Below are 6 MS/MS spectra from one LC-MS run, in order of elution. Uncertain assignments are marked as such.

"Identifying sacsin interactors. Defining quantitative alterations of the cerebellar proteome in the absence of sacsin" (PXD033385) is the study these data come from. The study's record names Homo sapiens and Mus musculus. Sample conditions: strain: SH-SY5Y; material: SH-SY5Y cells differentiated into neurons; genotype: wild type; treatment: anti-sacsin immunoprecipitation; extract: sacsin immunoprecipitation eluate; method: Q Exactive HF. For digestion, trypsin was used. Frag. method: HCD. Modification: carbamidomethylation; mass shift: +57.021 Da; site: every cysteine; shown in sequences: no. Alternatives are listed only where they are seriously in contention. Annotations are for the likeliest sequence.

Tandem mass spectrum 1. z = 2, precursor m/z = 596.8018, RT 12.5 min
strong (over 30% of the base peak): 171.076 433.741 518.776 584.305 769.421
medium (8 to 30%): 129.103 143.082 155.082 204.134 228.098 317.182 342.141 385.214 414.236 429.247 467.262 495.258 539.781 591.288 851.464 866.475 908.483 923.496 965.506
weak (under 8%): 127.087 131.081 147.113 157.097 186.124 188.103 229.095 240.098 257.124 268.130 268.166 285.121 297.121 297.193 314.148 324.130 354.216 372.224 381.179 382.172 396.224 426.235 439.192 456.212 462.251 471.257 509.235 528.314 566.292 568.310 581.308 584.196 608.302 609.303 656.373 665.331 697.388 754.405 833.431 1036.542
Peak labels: [(129.103, "y1-H2O"), (147.113, "y1"), (186.124, "y2-H2O"), (204.134, "y2"), (228.098, "b2"), (257.124, "a3"), (285.121, "b3"), (539.781, "y10++"), (908.483, "y8"), (965.506, "y9")]
Putative peptide: NP[Oxidation]GNLYDKAGK
Assignment confidence: 0.40

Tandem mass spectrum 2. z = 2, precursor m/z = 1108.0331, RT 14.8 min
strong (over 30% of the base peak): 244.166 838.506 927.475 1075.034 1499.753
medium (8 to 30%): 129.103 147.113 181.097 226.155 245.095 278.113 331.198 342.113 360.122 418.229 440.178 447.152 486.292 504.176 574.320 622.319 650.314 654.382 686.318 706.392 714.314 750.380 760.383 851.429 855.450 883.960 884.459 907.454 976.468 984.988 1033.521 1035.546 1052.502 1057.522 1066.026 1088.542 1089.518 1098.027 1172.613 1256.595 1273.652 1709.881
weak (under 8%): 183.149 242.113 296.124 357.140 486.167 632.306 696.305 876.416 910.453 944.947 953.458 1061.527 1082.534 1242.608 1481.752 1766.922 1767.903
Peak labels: [(129.103, "y1-H2O"), (147.113, "y1"), (181.097, "b2-CH4SO"), (226.155, "y2-H2O"), (242.113, "int. SGP"), (244.166, "y2"), (245.095, "b2"), (296.124, "b3-CH4SO"), (331.198, "y3"), (342.113, "b3-H2O"), (357.140, "int. PDSG"), (360.122, "b3"), (418.229, "y4"), (440.178, "b5-CH4SO"), (447.152, "b4"), (486.167, "b5-H2O"), (504.176, "b5"), (574.320, "y6"), (650.314, "b7-CH4SO"), (686.318, "a7"), (696.305, "b7-H2O"), (714.314, "b7"), (750.380, "y14++"), (760.383, "y8"), (855.450, "y16++"), (876.416, "b9-CH4SO"), (883.960, "y17++"), (884.459, "y17++ isotope"), (907.454, "y9"), (927.475, "y18++"), (976.468, "y19-NH3++"), (984.988, "y19++"), (1033.521, "y20++"), (1035.546, "y10"), (1075.034, "precursor-CH4SO++"), (1098.027, "precursor-H2O++"), (1172.613, "y11"), (1242.608, "b12-CH4SO"), (1273.652, "y12"), (1481.752, "y14-H2O"), (1499.753, "y14"), (1709.881, "y16"), (1766.922, "y17")]
Putative peptide: M[Oxidation]PDSGPLPETHKFGEGVSSPK isolated at M+2
Assignment confidence: 0.85
Other candidates: MP[Oxidation]DSGPLPETHKFGEGVSSPK isolated at M+2 (0.10)

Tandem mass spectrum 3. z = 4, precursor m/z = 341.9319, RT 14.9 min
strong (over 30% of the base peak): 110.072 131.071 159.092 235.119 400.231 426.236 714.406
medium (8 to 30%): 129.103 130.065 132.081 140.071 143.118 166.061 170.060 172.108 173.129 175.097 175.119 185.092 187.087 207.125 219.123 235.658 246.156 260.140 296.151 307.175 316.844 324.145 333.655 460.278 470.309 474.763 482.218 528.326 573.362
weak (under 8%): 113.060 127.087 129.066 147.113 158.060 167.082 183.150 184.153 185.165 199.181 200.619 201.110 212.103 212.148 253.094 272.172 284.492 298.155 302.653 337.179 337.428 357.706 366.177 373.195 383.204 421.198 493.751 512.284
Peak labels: [(110.072, "imm H"), (159.092, "imm W"), (172.108, "y3++"), (175.119, "y1"), (200.619, "y4++"), (207.125, "int. PH-CO"), (212.103, "b2-H2O"), (235.119, "int. PH"), (246.156, "y2"), (284.492, "y7+++"), (296.151, "int. HW-CO"), (316.844, "y8+++"), (324.145, "int. HW"), (337.179, "precursor-H2O++++"), (337.428, "precursor-NH3++++"), (357.706, "y6++"), (383.204, "y4-NH3"), (400.231, "y4"), (421.198, "int. WPH"), (426.236, "y7++"), (474.763, "y8++"), (528.326, "y5"), (714.406, "y6")]
Putative peptide: QTWPHWKGPAR isolated at M+1
Assignment confidence: 0.99

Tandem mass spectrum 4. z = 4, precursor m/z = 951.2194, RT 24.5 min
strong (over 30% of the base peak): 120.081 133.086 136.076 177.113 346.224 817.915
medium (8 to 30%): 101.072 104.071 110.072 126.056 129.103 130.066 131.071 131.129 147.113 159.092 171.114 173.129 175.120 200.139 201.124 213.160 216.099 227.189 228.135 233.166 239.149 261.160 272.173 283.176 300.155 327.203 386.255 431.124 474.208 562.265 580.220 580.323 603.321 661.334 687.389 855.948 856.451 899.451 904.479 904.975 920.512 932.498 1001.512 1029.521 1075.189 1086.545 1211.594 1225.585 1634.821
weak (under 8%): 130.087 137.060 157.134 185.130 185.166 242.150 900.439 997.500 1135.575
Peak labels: [(101.072, "imm Q"), (110.072, "imm H"), (120.081, "imm F"), (129.103, "y1-H2O"), (130.087, "y1-NH3"), (136.076, "imm Y"), (147.113, "y1"), (216.099, "b2"), (562.265, "b5"), (661.334, "b6"), (817.915, "y14++"), (899.451, "y15++"), (1001.512, "b10-H2O"), (1029.521, "y17++"), (1634.821, "y14")]
Putative peptide: NTFQAVLASSDSSSYAIFLYPEDGLQFHTTFSKK isolated at M+2
Assignment confidence: 0.60

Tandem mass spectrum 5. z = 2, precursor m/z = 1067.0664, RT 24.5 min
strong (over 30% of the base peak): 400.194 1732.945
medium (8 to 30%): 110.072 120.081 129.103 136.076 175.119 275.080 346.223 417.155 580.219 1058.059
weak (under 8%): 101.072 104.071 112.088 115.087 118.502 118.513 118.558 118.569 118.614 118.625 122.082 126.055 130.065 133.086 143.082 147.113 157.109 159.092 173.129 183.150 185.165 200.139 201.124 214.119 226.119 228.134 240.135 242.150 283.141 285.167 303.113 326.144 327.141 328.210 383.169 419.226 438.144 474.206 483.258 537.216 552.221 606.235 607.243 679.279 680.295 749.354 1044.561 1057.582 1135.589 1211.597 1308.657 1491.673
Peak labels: no ion series assigned
Putative peptide: not identified

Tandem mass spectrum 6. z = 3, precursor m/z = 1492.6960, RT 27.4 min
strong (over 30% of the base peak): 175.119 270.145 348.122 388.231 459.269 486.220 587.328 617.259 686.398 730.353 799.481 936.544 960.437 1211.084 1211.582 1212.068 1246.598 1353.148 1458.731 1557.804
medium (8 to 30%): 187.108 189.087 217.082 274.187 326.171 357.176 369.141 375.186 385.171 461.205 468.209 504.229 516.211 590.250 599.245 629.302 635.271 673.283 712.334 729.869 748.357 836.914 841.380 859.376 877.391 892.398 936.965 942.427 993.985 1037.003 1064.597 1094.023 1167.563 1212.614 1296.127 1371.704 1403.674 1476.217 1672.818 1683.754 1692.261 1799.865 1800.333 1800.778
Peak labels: [(175.119, "y1"), (187.108, "int. SV"), (189.087, "b2"), (217.082, "int. SE"), (270.145, "b3-H2O"), (274.187, "y2"), (348.122, "int. SEM"), (357.176, "b4-H2O"), (375.186, "b4"), (388.231, "y3"), (459.269, "y4"), (461.205, "int. SEML"), (486.220, "b5-H2O"), (504.229, "b5"), (587.328, "y5"), (617.259, "b6-H2O"), (635.271, "b6"), (686.398, "y6"), (729.869, "y12++"), (730.353, "b7-H2O"), (748.357, "b7"), (799.481, "y7"), (836.914, "y14++"), (859.376, "b8-H2O"), (877.391, "b8"), (936.544, "y8"), (960.437, "b9-H2O"), (1037.003, "y18++"), (1064.597, "y9"), (1094.023, "y19++"), (1167.563, "y20++"), (1211.084, "y21++"), (1211.582, "y21++ isotope"), (1246.598, "y22++"), (1296.127, "y23++"), (1353.148, "y24++"), (1371.704, "y11"), (1458.731, "y12"), (1476.217, "y26++"), (1557.804, "y13"), (1672.818, "y14"), (1683.754, "y30-NH3++"), (1692.261, "y30++")]
Putative peptide: TSVSEMLETLSDDDFVNVASFNSNAQDVSCFQHLVQANVR isolated at M+2
Assignment confidence: 0.99